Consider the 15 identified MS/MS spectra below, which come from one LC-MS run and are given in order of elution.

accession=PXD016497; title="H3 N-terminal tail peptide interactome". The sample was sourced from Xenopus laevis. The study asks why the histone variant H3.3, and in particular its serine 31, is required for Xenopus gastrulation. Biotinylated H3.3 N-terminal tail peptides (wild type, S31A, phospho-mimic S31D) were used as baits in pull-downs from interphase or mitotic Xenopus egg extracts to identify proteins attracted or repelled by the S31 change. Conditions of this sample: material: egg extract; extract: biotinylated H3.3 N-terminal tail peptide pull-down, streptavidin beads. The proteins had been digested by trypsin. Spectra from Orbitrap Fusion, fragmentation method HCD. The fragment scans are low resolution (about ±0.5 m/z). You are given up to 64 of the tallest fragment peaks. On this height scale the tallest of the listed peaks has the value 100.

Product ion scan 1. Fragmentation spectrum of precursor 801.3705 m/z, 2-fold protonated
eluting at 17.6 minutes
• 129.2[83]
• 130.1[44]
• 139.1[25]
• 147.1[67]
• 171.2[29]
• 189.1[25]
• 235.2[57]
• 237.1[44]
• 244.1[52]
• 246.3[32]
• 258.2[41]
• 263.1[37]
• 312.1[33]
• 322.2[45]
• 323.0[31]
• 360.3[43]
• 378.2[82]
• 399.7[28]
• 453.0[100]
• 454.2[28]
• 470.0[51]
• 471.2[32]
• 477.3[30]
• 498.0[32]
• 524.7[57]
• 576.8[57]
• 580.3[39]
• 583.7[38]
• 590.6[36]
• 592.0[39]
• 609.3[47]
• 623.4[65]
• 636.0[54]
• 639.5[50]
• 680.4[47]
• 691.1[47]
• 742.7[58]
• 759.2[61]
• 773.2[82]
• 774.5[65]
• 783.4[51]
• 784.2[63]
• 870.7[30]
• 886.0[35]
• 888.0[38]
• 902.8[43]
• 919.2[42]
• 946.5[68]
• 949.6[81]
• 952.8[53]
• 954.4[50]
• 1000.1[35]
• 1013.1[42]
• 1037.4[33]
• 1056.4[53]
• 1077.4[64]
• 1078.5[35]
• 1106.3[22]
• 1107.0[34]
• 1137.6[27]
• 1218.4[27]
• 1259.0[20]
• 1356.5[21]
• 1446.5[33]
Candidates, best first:
#1 FDDFKEEGTEASVK, probability 99%
Mods: none
Calculated monoisotopic mass: 1600.7257 Da
Cleavages seen: 7 of 13
Ions assigned:
ion	m/z
y1	147.1
a2	235.2
y2	246.3
b2	263.1
b3	378.2
y7	691.1
y9	949.6
y10	1077.4
y10 isotope	1078.5
b12	1356.5

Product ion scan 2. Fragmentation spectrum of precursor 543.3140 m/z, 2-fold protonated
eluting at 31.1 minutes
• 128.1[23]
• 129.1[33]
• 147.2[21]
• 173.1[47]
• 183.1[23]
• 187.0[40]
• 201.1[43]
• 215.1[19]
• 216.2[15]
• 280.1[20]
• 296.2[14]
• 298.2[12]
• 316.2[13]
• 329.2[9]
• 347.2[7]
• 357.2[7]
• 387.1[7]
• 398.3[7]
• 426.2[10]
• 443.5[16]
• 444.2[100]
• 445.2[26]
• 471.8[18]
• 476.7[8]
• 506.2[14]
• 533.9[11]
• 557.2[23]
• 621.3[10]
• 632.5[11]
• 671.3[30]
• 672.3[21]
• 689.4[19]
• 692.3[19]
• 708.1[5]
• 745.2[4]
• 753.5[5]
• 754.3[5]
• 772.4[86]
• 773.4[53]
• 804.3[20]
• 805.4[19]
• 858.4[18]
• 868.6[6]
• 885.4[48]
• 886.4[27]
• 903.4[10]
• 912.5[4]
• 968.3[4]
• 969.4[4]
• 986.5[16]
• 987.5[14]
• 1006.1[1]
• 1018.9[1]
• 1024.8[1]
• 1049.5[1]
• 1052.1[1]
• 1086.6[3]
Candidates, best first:
#1 VTITNLPAEK, probability 99%
Mods: none
Calculated monoisotopic mass: 1084.6128 Da
Cleavages seen: 8 of 9
Ions assigned:
ion	m/z
y1-H2O	129.1
y1	147.2
a2	173.1
b2-H2O	183.1
b2	201.1
b3-H2O	296.2
y3-H2O	329.2
y3	347.2
y4-H2O	426.2
y8^2	443.5
y4	444.2
y4 isotope	445.2
y5	557.2
y6	671.3
y7	772.4
y7 isotope	773.4
y8-NH3	868.6
y8	885.4
y8 isotope	886.4
y9-NH3	969.4
y9	986.5

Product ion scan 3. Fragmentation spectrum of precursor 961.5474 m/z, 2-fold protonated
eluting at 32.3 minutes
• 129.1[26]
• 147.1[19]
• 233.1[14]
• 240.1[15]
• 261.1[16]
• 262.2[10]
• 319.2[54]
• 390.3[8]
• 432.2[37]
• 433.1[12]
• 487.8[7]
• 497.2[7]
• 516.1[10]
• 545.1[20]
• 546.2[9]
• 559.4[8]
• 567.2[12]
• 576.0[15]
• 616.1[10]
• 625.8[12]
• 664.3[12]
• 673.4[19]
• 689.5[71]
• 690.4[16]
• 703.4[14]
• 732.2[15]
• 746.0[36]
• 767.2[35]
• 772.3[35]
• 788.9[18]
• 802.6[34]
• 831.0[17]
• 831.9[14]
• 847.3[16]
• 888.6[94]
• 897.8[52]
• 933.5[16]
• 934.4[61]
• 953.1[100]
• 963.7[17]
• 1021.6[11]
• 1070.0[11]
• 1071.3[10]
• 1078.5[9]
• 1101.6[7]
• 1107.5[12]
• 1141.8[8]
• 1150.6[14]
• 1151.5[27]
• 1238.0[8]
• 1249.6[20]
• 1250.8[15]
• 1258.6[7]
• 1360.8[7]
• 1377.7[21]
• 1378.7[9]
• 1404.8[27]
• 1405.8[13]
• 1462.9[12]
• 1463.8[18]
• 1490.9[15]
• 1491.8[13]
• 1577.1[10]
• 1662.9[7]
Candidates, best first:
#1 FIEKPRHIEVQILGDK, probability 99%
Mods: none
Calculated monoisotopic mass: 1921.0785 Da
Cleavages seen: 11 of 15
Ions assigned:
ion	m/z
y1-H2O	129.1
y1	147.1
a2	233.1
b2	261.1
y3	319.2
b3	390.3
y4	432.2
y4 isotope	433.1
y5	545.1
y5 isotope	546.2
b9^2 or y10^2	576.0
y6	673.4
b11^2	689.5
b12^2	746.0
y13^2	767.2
y7	772.3
b13^2	802.6
b8	1021.6
b9	1150.6
y10	1151.5
b10	1249.6
b11-NH3	1360.8
b11	1377.7
b11 isotope	1378.7
y12	1404.8
y12 isotope	1405.8
b12	1490.9
b12 isotope	1491.8

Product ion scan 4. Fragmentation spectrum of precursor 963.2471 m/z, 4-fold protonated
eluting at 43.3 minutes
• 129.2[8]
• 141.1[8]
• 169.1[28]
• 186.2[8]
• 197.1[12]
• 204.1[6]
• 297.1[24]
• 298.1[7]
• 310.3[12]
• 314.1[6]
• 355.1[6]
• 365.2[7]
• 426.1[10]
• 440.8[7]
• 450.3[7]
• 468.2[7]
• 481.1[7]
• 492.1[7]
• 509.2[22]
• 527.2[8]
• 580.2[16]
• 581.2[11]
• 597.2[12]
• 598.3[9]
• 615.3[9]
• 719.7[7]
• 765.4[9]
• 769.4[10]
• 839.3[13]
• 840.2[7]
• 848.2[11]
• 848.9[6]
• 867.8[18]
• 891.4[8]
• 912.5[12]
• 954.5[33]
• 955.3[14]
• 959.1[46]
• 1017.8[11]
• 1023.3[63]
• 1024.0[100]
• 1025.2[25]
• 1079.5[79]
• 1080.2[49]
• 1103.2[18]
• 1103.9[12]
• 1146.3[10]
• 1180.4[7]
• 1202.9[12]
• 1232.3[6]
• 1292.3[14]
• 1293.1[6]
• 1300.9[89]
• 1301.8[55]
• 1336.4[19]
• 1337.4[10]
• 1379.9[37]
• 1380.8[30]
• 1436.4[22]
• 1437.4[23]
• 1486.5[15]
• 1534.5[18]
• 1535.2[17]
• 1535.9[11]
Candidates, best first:
#1 QGQETAPAPVLSAPVLNKPKKPLGSGNTDDSFAGGSEGK, probability 90%
Mods: none
Calculated monoisotopic mass: 3848.9545 Da
Cleavages seen: 14 of 38
Ions assigned:
ion	m/z
y1-H2O	129.2
b2-NH3	169.1
b2 or y2-H2O	186.2
y2	204.1
b3-NH3	297.1
b3	314.1
b4-NH3	426.1
b9^2	440.8
b5-NH3	527.2
b6-H2O	597.2
b6	615.3
b8-H2O	765.4
y9	839.3
y9 isotope	840.2
y26^3	867.8
y27^3	891.4
y19^2	912.5
y10	954.5
y10 isotope	955.3
parent-H2O^4	959.1
y31^3	1023.3
y33^3	1079.5
y22-H2O^2	1080.2
y34^3	1103.2
y23^2	1146.3
y24^2 or b24-H2O^2	1202.9
y26^2	1300.9
y27^2	1336.4
y28^2	1379.9
y29^2	1436.4
y31^2	1534.5

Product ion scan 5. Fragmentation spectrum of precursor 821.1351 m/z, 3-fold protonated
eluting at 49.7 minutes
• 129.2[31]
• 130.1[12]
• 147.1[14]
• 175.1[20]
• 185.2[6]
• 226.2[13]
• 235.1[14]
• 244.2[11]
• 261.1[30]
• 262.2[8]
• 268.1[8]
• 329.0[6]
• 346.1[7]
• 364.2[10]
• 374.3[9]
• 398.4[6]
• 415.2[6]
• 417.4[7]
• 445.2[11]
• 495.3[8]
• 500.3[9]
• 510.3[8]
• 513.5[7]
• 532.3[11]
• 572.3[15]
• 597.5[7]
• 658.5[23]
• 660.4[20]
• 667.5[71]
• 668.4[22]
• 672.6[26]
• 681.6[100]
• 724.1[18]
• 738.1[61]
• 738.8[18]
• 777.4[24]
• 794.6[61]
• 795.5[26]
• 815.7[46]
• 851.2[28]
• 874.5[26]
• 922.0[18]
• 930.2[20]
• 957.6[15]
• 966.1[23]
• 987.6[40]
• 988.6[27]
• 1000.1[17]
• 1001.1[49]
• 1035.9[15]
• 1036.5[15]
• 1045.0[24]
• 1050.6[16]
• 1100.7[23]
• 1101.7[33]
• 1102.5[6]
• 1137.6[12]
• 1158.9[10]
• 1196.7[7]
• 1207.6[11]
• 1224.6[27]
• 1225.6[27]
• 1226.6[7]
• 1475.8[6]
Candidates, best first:
#1 LGQRVIQVENSHIILTGASALNK, probability 99%
Mods: none
Calculated monoisotopic mass: 2460.3813 Da
Cleavages seen: 15 of 22
Ions assigned:
ion	m/z
y1-H2O	129.2
y1	147.1
y2-NH3	244.2
y2	261.1
y3	374.3
b7^2	398.4
y4	445.2
y5	532.3
y7	660.4
b6	667.5
b6 isotope	668.4
b12-H2O^2	672.6
b12^2	681.6
b13^2	738.1
b14^2	794.6
b15^2	851.2
y9	874.5
b17^2	930.2
y10	987.6
y10 isotope	988.6
b19-H2O^2	1000.1
b20^2	1045.0
y11	1100.7
b10	1137.6
a11	1196.7
b11-NH3	1207.6
b11	1224.6

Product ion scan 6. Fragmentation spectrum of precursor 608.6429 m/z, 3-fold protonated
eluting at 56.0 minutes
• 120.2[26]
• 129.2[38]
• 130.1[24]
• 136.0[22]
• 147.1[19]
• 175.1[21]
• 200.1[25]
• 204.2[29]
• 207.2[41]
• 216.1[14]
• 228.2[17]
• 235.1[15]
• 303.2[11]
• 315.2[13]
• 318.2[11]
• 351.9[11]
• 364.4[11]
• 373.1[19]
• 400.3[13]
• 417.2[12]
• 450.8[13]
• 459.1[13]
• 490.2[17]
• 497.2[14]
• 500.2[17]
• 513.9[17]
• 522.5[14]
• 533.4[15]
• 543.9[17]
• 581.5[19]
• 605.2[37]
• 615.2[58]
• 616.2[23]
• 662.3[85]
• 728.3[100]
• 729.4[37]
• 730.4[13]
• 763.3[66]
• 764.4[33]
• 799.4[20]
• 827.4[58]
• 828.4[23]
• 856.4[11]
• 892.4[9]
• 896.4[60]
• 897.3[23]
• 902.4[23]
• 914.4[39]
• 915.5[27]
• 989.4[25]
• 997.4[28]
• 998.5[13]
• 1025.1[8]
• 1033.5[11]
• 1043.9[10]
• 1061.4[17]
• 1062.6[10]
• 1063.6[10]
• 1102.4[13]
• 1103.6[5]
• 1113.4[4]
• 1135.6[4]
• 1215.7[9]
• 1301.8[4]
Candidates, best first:
#1 DERVDLVSFTGSTNVGK, probability 99%
Mods: none
Calculated monoisotopic mass: 1822.9061 Da
Cleavages seen: 10 of 16
Ions assigned:
ion	m/z
immonium F	120.2
y1	147.1
y2	204.2
y3 or y6^2	303.2
a3 or y8-H2O^2	373.1
y4	417.2
y10-H2O^2	490.2
b4	500.2
b9-H2O^2	522.5
y6 or y12^2	605.2
b5	615.2
b5 isotope	616.2
y7	662.3
b6	728.3
b6 isotope	729.4
y8	763.3
y8 isotope	764.4
a7	799.4
b7	827.4
b7 isotope	828.4
y9-H2O	892.4
b8-H2O	896.4
b8-H2O isotope	897.3
b8	914.4
b8 isotope	915.5
y10	997.4
y10 isotope	998.5
b9	1061.4
b9 isotope	1062.6

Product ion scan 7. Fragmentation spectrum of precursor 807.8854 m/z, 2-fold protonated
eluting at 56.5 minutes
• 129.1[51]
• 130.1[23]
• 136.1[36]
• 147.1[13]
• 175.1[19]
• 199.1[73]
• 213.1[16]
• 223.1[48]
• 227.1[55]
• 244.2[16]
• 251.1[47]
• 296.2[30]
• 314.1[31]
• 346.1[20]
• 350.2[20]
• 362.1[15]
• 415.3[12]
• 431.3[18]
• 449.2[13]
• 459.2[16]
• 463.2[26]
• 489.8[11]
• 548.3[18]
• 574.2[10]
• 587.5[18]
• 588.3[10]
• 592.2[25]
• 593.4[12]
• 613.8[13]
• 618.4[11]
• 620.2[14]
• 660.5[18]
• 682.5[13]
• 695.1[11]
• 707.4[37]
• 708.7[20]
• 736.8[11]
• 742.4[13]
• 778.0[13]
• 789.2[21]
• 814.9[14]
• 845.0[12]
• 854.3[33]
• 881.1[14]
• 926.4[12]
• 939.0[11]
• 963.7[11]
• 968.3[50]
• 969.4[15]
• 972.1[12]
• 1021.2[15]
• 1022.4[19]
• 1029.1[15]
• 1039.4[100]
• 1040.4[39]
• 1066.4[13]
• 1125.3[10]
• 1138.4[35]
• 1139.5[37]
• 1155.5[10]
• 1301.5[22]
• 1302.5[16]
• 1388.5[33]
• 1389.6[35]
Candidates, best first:
#1 LLSYVANFDENDSK, probability 99%
Mods: none
Calculated monoisotopic mass: 1613.7573 Da
Cleavages seen: 9 of 13
Ions assigned:
ion	m/z
y1-H2O	129.1
immonium Y	136.1
y1	147.1
a2	199.1
b2	227.1
b3-H2O	296.2
b3	314.1
a4	449.2
b4-H2O	459.2
y4	463.2
a5	548.3
y5-H2O	574.2
y5	592.2
y13-H2O^2	742.4
y7	854.3
y8	968.3
y8 isotope	969.4
y9-NH3	1022.4
y9	1039.4
y9 isotope	1040.4
y10	1138.4
y11	1301.5
y11 isotope	1302.5
y12	1388.5
y12 isotope	1389.6

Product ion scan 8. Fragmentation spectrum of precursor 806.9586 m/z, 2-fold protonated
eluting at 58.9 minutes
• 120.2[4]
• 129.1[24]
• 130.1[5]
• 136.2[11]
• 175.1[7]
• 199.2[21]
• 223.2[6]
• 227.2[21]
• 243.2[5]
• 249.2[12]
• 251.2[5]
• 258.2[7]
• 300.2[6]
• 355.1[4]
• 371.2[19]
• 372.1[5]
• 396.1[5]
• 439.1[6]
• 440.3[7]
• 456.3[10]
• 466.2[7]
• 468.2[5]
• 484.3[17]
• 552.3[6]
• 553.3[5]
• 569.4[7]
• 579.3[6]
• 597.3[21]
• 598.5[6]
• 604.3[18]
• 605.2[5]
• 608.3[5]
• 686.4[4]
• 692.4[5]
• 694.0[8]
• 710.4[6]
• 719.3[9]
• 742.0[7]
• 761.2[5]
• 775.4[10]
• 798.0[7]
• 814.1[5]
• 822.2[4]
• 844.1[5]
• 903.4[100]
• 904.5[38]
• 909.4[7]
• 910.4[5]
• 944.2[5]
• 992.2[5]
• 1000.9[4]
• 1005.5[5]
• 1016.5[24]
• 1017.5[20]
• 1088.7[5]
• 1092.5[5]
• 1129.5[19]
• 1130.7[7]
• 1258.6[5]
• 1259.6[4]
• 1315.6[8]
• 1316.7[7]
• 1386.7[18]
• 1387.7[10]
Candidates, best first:
#1 LLAGELLPSDGMIRK, probability 99%
Mods: none
Calculated monoisotopic mass: 1611.9018 Da
Cleavages seen: 8 of 14
Ions assigned:
ion	m/z
y1-H2O	129.1
a2	199.2
b2	227.2
b4	355.1
a5	456.3
b5-H2O	466.2
b5	484.3
a6	569.4
b6-H2O	579.3
b6	597.3
b6 isotope	598.5
y5	604.3
y5 isotope	605.2
b7-H2O	692.4
y13^2	694.0
b7	710.4
y6	719.3
parent-H2O^2	798.0
y8	903.4
y8 isotope	904.5
y9	1016.5
y10	1129.5
y10 isotope	1130.7
y11	1258.6
y11 isotope	1259.6
y12	1315.6
y12 isotope	1316.7
y13	1386.7
y13 isotope	1387.7

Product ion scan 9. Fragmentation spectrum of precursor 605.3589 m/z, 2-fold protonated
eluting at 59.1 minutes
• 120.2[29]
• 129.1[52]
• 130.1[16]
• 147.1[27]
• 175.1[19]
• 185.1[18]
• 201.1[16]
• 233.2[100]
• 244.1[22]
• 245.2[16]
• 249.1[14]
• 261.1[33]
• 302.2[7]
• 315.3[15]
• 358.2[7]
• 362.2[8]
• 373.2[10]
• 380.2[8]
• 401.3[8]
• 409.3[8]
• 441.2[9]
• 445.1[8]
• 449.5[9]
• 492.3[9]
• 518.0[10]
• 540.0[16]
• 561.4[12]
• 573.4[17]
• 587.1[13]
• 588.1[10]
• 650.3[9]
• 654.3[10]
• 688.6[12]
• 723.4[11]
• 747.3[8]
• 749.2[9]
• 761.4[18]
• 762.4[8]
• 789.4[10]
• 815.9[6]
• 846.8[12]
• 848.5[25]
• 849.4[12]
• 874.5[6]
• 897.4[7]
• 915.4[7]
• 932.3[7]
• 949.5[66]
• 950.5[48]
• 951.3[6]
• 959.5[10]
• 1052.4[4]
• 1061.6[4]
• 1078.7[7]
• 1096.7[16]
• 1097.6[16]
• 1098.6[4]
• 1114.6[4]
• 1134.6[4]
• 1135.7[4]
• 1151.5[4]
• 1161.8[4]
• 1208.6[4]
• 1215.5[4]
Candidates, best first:
#1 IFTSSTSLLLK, probability 99%
Mods: none
Calculated monoisotopic mass: 1208.7016 Da
Cleavages seen: 7 of 10
Ions assigned:
ion	m/z
y1-H2O	129.1
y1	147.1
a2	233.2
b2-NH3	244.1
b2	261.1
b3	362.2
y3	373.2
y10-H2O^2	540.0
y5	573.4
y7	761.4
y7 isotope	762.4
y8	848.5
y8 isotope	849.4
y9	949.5
y10-H2O	1078.7
y10	1096.7

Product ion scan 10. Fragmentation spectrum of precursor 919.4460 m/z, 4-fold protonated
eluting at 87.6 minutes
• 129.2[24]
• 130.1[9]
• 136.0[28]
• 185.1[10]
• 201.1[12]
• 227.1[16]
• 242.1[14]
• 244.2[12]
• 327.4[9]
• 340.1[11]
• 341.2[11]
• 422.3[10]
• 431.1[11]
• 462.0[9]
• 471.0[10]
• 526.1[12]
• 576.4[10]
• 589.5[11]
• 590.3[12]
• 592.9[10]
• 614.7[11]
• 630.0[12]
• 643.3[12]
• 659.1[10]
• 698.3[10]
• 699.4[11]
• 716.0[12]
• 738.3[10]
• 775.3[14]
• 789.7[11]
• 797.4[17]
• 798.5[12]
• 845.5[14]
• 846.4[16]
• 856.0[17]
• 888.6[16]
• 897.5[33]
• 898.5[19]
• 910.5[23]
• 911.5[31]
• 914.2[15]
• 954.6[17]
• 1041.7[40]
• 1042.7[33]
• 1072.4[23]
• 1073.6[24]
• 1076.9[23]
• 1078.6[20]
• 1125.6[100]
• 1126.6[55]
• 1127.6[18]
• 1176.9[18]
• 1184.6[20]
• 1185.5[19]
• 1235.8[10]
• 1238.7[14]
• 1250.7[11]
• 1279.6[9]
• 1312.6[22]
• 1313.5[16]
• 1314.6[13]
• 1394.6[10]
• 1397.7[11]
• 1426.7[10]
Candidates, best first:
#1 YTQRVEYMLQLPAPMEAALNKEELSAYEQCR, probability 90%
Mods: none
Calculated monoisotopic mass: 3673.7579 Da
Cleavages seen: 8 of 30
Ions assigned:
ion	m/z
immonium Y	136.0
b7^2	471.0
b9^2	592.9
y5	698.3
b13^2	797.4
b15^2	911.5
y18^2	1041.7
y19^2	1076.9
y20^2	1125.6
b9	1184.6
b10	1312.6
b10 isotope	1313.5
a11	1397.7

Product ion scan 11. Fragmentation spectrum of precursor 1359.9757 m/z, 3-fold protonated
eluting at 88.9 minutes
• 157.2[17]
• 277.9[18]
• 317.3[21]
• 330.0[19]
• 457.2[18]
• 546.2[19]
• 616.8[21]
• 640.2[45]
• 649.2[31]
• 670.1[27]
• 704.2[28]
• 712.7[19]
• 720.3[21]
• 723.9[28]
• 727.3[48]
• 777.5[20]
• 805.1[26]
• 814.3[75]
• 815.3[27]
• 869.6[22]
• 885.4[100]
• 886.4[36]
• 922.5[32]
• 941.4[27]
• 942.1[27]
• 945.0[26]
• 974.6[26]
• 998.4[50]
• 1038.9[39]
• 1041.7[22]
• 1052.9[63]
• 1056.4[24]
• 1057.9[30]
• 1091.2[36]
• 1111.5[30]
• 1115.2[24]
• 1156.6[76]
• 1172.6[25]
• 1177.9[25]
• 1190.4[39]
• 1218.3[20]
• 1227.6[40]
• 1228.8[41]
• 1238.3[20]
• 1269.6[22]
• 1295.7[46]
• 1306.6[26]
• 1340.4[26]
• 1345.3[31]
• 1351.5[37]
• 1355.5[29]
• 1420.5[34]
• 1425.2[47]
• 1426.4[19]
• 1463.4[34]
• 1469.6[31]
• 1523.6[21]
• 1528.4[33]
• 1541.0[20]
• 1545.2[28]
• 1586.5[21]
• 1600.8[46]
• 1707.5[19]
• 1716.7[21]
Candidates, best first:
#1 YRSELAGYGNLASGYSGQASALASYANQASALASSYSSQR, probability 90%
Mods: none
Calculated monoisotopic mass: 4076.9100 Da
Cleavages seen: 15 of 39
Ions assigned:
ion	m/z
y5	640.2
b5	649.2
b6 or b14^2	720.3
y6	727.3
b7	777.5
y7	814.3
y7 isotope	815.3
y8	885.4
y8 isotope	886.4
y9	998.4
b21^2	1052.9
b10	1111.5
y11	1156.6
y12	1227.6
b25^2	1269.6
b12	1295.7
y13	1355.5
y14	1469.6
b31^2 or y31^2	1541.0

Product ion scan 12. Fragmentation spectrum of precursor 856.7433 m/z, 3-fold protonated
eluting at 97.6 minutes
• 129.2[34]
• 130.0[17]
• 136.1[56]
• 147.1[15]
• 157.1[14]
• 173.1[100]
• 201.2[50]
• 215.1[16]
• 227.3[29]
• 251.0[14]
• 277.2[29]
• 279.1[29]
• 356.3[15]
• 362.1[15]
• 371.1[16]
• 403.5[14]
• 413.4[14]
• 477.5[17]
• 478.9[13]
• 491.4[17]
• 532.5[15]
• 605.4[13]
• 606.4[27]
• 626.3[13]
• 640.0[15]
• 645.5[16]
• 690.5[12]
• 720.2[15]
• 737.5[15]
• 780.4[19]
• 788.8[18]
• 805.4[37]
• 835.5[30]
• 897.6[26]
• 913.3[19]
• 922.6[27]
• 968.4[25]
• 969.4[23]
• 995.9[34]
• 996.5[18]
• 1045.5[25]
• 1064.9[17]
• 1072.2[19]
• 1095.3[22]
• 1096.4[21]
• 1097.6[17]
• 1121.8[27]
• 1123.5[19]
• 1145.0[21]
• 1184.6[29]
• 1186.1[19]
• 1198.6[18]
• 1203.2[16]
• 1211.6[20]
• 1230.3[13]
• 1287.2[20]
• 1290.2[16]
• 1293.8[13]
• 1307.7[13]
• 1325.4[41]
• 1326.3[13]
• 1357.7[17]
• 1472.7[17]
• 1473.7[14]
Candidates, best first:
#1 SIYDVFELEFNDGAYSLKDGTGK, probability 99%
Mods: none
Calculated monoisotopic mass: 2567.2068 Da
Cleavages seen: 11 of 22
Ions assigned:
ion	m/z
y1-H2O	129.2
immonium Y	136.1
y1	147.1
a2	173.1
b2	201.2
y4	362.1
y6	605.4
y12^2	606.4
y8	805.4
y17^2	922.6
y9	968.4
y18^2	995.9
y19^2	1045.5
b20-H2O^2	1123.5
y21^2	1184.6
y12 or b22^2	1211.6
y13	1325.4
y13 isotope	1326.3
b11	1357.7
y14 or b12	1472.7

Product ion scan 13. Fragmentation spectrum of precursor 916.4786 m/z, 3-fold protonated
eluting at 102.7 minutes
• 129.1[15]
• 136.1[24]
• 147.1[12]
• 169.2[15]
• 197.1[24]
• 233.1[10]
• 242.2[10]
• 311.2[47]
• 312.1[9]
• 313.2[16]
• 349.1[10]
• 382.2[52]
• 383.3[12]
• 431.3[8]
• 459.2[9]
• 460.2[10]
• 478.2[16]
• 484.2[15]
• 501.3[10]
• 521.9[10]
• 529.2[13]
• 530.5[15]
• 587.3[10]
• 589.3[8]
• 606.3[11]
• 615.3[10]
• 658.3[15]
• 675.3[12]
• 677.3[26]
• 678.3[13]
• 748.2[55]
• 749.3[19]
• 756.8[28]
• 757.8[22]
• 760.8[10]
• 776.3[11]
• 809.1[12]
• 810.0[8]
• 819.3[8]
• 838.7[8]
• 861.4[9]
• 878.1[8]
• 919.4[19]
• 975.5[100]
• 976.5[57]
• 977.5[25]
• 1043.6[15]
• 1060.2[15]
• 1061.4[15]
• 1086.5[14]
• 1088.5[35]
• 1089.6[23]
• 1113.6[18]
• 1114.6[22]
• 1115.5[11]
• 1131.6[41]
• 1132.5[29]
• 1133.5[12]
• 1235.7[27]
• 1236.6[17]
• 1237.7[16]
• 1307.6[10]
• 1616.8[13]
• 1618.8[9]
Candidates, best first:
#1 QLAYQATGNLAPVNAFIGGLAAQEAMK, probability 99%
Mods: none
Calculated monoisotopic mass: 2746.4112 Da
Cleavages seen: 15 of 26
Ions assigned:
ion	m/z
y1-H2O	129.1
immonium Y	136.1
y1	147.1
b2	242.2
b3	313.2
y3	349.1
y8^2	431.3
b4-NH3	459.2
y4-H2O	460.2
y4	478.2
b5-NH3	587.3
y5-NH3	589.3
y5	606.3
b6-NH3	658.3
b6	675.3
y6	677.3
y6 isotope	678.3
y7 or b15-H2O^2	748.2
b15^2	756.8
y15^2	760.8
b7	776.3
y16^2	809.1
y8	861.4
b17-H2O^2	878.1
a9	919.4
y10	975.5
y10 isotope	976.5
b10-NH3	1043.6
y11	1088.5
y11 isotope	1089.6
b11-H2O	1113.6
b11-NH3	1114.6
b11-NH3 isotope	1115.5
b11	1131.6
b11 isotope	1132.5
b25^2 or y12	1235.7
y16	1616.8

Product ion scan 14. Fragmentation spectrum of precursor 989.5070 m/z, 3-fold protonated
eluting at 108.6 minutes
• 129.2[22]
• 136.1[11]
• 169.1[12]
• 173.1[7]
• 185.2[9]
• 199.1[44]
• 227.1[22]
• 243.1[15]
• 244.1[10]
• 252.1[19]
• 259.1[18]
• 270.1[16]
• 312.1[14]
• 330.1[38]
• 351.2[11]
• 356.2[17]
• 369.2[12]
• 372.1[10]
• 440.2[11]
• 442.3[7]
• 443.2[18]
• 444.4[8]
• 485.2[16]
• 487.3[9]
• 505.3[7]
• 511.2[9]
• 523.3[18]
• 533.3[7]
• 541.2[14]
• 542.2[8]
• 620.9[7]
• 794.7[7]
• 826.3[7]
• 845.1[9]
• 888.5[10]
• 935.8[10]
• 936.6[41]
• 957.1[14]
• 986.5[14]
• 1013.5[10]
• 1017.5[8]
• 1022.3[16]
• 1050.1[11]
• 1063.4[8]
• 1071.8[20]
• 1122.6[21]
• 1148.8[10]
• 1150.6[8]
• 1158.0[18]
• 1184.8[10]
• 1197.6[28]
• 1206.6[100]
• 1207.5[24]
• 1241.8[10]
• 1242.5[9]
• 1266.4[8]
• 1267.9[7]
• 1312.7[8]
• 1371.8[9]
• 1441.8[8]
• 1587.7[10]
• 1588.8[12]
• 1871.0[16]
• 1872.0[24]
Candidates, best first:
#1 IIEEAPATVATPSVFEYMEQCAVRLAK, probability 99%
Mods: none
Calculated monoisotopic mass: 2965.4929 Da
Cleavages seen: 13 of 26
Ions assigned:
ion	m/z
y1-H2O	129.2
immonium Y	136.1
a2	199.1
b2	227.1
b4^2	243.1
b3	356.2
b4	485.2
y4	487.3
y13^2	794.7
y8	888.5
y16^2	935.8
y17^2	986.5
y9	1017.5
y18^2	1022.3
y19^2	1071.8
y10 or y21-H2O^2	1148.8
y21^2	1158.0
y22^2	1206.6
y23^2	1241.8
y13	1587.7
y13 isotope	1588.8
y16	1871.0
y16 isotope	1872.0

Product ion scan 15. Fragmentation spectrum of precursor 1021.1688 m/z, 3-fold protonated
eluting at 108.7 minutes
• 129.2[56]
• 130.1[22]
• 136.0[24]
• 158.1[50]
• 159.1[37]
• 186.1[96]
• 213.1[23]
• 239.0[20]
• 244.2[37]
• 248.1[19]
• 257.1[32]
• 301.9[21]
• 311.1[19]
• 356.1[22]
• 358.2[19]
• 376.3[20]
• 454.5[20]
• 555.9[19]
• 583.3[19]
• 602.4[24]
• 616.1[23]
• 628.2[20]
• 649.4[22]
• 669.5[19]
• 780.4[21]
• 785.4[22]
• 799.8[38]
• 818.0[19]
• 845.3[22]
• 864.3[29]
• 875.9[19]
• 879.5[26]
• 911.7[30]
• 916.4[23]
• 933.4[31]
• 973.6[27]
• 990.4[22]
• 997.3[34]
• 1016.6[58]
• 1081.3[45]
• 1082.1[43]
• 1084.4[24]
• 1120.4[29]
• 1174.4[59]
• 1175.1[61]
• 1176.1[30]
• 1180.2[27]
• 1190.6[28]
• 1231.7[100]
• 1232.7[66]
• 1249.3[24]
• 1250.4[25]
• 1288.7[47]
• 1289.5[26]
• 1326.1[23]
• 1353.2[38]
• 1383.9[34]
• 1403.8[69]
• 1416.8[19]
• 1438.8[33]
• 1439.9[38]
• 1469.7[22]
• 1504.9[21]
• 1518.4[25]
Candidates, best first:
#1 NAATEDLWESLEQASGKPIAAVMNTWTK, probability 90%
Mods: none
Calculated monoisotopic mass: 3060.4863 Da
Cleavages seen: 13 of 27
Ions assigned:
ion	m/z
y1-H2O or b3^2	129.2
a2	158.1
b2	186.1
b3-H2O	239.0
y2	248.1
b3	257.1
b4	358.2
b6	602.4
y5	649.4
y6	780.4
y7	879.5
y17^2 or b17^2	916.4
y19^2	1016.6
y20^2	1081.3
y21^2	1174.4
y11	1231.7
y11 isotope	1232.7
y13	1416.8
y26^2	1438.8
b13-H2O	1469.7